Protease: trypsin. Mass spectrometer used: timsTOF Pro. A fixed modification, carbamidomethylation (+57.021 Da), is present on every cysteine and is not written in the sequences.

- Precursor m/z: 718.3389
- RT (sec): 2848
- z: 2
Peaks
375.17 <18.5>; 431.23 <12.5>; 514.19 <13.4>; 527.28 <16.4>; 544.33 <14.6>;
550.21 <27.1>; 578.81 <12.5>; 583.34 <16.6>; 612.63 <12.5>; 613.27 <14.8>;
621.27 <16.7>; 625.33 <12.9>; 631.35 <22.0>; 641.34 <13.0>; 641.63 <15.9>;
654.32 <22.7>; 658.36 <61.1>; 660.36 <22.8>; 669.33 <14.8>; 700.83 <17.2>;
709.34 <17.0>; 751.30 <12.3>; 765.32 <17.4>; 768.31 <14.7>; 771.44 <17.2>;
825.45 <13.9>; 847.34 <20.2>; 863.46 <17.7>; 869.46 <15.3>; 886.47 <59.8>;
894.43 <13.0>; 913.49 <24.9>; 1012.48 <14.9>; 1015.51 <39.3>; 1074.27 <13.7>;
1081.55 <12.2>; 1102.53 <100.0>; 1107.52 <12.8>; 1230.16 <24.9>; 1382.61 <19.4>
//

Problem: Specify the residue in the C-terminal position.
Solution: R = arginine.

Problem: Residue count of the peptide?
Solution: The peptide is 12 residues long.

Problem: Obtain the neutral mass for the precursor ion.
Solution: That works out to 1434.663 Da: (m/z − 1.00728) × 2.

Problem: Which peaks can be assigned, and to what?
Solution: 431.23 is y3+, 544.33 is y4+, 658.36 is y5+, 771.44 is y6+, 886.47 is y7+, 1015.51 is y8+, 550.21 is b5+, 641.34 is y5-NH3+, 709.34 is prec-H2O++

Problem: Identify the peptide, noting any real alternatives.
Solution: EGFSEDLNLQQR
Confidence: very high

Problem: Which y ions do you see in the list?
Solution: y3, y4, y5, y6, y7 and y8.